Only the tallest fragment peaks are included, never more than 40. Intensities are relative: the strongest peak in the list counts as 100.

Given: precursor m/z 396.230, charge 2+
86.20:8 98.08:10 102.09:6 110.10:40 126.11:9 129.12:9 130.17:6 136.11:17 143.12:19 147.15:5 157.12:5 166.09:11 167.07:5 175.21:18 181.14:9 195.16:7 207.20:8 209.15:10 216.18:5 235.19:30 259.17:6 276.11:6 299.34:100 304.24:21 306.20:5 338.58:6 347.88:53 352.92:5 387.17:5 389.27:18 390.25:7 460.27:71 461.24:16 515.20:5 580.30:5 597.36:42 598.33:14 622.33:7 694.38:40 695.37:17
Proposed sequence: PPHALTR
Posterior probability: 99%
Could also be: none close
PTMs: none | Formula: C35H58N12O9 | Monoisotopic mass: 790.4450 Da | Share of listed intensity explained: 71% | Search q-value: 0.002 | Protein match: Ephrin type-A receptor 2 (Epha2, Q03145) | Location: 389-395 | Taxon: Mus musculus | Measured neutral mass: 790.445 Da | Cleavage: one end was not made by the enzyme | Order taken from the database: none
Fragment assignments:
mz,ion
175.21,y1
276.11,y2
389.27,y3
460.27,y4
597.36,y5
299.34,y5 2+
694.38,y6
347.88,y6 2+
195.16,b2
157.12,y1-H2O
259.17,y2-NH3
580.30,y5-NH3
304.24,a3
86.20,L/I immonium
110.10,H immonium
461.24,y4 13C
598.33,y5 13C
695.37,y6 13C

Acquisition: Sample species: Mus musculus. Cell surface proteins biotinylated with Sulfo-NHS-SS-biotin and enriched, then digested; about 1 µg loaded on Evotips and separated on an Evosep One (15 cm column, 44 min) coupled to an Orbitrap Fusion Lumos, positive mode, with ion trap CID MS2. The sample: material: pancreatic cancer cells; genotype: wild type (parental); extract: cell surface biotinylation enrichment. Proteins were subjected to digestion with trypsin. Instrument and fragmentation method: Orbitrap Fusion Lumos, HCD. Expect fragment mass errors of up to 0.5 m/z.